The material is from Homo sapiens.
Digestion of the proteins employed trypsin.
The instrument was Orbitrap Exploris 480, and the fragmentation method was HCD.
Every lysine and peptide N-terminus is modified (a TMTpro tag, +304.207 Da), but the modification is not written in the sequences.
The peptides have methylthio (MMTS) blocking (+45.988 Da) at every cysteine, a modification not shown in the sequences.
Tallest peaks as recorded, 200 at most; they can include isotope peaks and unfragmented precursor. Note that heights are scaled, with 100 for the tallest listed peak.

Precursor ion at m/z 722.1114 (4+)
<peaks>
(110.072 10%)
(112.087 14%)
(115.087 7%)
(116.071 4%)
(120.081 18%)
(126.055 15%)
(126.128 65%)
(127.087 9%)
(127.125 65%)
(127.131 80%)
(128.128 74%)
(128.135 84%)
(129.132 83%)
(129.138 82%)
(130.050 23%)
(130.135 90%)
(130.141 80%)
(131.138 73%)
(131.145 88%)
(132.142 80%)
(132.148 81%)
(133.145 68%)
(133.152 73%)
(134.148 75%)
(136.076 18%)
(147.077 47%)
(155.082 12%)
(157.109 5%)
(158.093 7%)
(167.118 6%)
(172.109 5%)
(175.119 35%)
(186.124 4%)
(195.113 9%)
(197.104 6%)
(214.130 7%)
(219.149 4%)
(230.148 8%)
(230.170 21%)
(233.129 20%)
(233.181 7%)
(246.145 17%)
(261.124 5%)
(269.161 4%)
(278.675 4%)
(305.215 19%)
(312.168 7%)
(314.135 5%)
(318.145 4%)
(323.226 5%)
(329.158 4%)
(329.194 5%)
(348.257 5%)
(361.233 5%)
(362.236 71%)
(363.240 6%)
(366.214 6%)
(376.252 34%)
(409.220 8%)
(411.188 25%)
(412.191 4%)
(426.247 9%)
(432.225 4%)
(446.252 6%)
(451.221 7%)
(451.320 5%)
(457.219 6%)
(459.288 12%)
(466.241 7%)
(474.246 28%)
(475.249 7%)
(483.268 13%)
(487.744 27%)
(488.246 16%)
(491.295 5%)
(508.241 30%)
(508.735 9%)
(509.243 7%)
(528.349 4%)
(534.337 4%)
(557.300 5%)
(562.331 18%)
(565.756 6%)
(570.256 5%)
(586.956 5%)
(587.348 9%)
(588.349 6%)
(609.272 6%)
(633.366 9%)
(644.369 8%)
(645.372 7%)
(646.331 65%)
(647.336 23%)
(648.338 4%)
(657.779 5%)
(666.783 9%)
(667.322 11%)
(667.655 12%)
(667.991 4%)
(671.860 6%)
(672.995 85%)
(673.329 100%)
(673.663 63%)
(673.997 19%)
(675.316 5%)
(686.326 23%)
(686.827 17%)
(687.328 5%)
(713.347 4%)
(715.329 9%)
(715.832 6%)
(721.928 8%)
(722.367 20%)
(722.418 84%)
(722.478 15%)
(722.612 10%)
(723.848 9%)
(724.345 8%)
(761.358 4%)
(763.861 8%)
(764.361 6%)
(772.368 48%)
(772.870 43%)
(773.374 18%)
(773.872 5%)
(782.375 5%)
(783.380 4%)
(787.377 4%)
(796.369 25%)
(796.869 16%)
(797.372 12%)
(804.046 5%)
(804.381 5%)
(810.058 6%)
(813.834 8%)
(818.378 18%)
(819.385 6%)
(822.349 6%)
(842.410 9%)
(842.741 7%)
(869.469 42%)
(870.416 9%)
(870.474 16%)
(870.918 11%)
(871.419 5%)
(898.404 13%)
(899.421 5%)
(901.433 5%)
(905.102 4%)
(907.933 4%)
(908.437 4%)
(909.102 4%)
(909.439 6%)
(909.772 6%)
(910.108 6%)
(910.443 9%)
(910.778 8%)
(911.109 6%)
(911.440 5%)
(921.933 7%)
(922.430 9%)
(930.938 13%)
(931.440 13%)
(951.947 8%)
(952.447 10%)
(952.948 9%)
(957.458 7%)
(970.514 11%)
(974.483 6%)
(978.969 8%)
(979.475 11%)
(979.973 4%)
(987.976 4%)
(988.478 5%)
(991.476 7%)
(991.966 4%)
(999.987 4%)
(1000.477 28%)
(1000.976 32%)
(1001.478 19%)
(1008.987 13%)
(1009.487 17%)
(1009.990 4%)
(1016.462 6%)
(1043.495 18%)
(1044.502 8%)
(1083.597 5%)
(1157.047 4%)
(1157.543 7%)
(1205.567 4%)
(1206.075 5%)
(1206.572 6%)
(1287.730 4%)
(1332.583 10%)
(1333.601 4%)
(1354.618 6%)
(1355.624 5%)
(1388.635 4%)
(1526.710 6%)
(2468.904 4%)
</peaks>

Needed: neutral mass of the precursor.
Take the m/z, subtract 1.00728, multiply what remains by 4, and you get 2884.416 Da.

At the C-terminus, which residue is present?
Arginine, i.e. R.

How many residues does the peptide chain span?
The peptide is 24 residues long.

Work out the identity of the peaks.
175.119 y1 +R, 329.194 y3 +PG, 426.247 y4 +P, 483.268 y5 +G, 646.331 y6 +Y, 761.358 y7 +D, 818.378 y8 +G, 974.483 y9 +R, 487.744 y9^2, 675.316 y12^2 +PYD, 723.848 y13^2 +P, 772.368 y14^2 +P, 1008.987 y18^2, 672.995 y18^3, 362.236 b1 +G, 459.288 b2 +P, 869.469 b6, 671.860 b10^2, 157.109 y1-H2O, 158.093 y1-NH3, 214.130 y2-H2O, 312.168 y3-NH3, 409.220 y4-NH3, 466.241 y5-NH3, 957.458 y9-NH3, 715.329 y13-NH3^2, 1526.710 y14-NH3, 763.861 y14-NH3^2, 870.416 y16-NH3^2, 951.947 y17-NH3^2, 999.987 y18-H2O^2, 1000.477 y18-NH3^2, 1157.047 y21-NH3^2, 1205.567 y22-NH3^2, 528.349 a3, 127.087 internal GP-CO, 155.082 internal GP, 167.118 internal PP-CO, 195.113 internal PP, 233.129 internal PY-CO, 261.124 internal PY, 314.135 internal PTD, 318.145 internal PYG, 329.158 internal DRG, 411.188 internal PPTD, 474.246 internal PYGR, 508.241 internal PPPTD, 570.256 internal PPPYD, 686.326 internal PPYDRG, 112.087 immonium R-NH3, 136.076 immonium Y, 305.215 cleaved tag, 126.128 reporter, 127.125 reporter, 127.131 reporter, 128.128 reporter, 128.135 reporter, 129.132 reporter, 129.138 reporter, 130.135 reporter, 130.141 reporter, 131.138 reporter, 131.145 reporter, 132.142 reporter, 132.148 reporter, 133.145 reporter, 133.152 reporter, 134.148 reporter, 363.240 b1 isotope, 412.191 internal PPTD isotope, 475.249 internal PYGR isotope, 488.246 y9^2 isotope, 509.243 internal PPPTD isotope, 647.336 y6 isotope, 648.338 y6 2nd isotope, 673.329 y18^3 isotope, 673.663 y18^3 2nd isotope, 673.997 y18^3 3rd isotope, 687.328 internal PPYDRG isotope, 715.832 y13-NH3^2 isotope, 724.345 y13^2 isotope, 764.361 y14-NH3^2 isotope, 772.870 y14^2 isotope, 773.374 y14^2 2nd isotope, 773.872 y14^2 3rd isotope, 819.385 y8 isotope, 870.474 b6 isotope, 870.918 y16-NH3^2 isotope, 871.419 y16-NH3^2 2nd isotope, 952.447 y17-NH3^2 isotope, 952.948 y17-NH3^2 2nd isotope, 1000.976 y18-NH3^2 isotope, 1001.478 y18-NH3^2 2nd isotope, 1009.487 y18^2 isotope, 1009.990 y18^2 2nd isotope, 1157.543 y21-NH3^2 isotope, 1206.075 y22-NH3^2 isotope, 1206.572 y22-NH3^2 2nd isotope

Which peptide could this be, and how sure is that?
GPPPTDPYGRPPPYDRGDYGPPGR
Chance of being right: 99%
Alternatives: none in contention

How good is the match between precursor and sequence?
Theory gives m/z 722.1127; the error is then -1.8 ppm.

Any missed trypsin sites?
The sequence shows 1: after R16.

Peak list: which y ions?
y1, y3, y4, y5, y6, y7, y8, y9, y12, y13, y14 and y18.

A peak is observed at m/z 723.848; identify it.
The ion at m/z 723.848 is y13^2, corresponding to the last 13 residues (PPYDRGDYGPPGR), charge 2+.